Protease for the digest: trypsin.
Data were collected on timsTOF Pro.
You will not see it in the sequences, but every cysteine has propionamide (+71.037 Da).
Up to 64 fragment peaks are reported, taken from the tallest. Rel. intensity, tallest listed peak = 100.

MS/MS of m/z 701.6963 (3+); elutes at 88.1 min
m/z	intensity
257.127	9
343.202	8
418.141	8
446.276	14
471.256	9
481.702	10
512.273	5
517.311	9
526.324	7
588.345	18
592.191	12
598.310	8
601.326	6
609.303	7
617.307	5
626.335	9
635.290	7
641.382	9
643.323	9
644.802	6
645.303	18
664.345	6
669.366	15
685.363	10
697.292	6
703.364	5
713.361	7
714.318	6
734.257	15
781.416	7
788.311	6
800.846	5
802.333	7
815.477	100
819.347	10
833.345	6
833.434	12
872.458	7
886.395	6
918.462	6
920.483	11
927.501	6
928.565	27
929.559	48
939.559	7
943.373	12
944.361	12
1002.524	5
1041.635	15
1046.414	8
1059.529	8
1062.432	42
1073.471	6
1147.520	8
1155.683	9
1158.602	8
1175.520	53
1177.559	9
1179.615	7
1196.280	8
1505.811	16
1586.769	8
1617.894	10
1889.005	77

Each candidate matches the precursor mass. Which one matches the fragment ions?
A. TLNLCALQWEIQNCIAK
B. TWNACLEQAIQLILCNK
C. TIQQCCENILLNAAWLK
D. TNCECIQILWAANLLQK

The answer is C.

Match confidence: 0.99
Identified fragments: 815.477 is y7; 1175.520 is b9; 1062.432 is b8; 928.565 is y8; 645.303 is b5; 588.345 is y5; 1041.635 is y9; 446.276 is y3; 819.347 is b6; 685.363 is y6-NH3; 257.127 is QQ internal; 517.311 is y4; 471.256 is b4; 1155.683 is y10; 1586.769 is b13; 343.202 is b3; 418.141 is CEN internal; 1147.520 is a9; 802.333 is b6-NH3; 617.307 is a5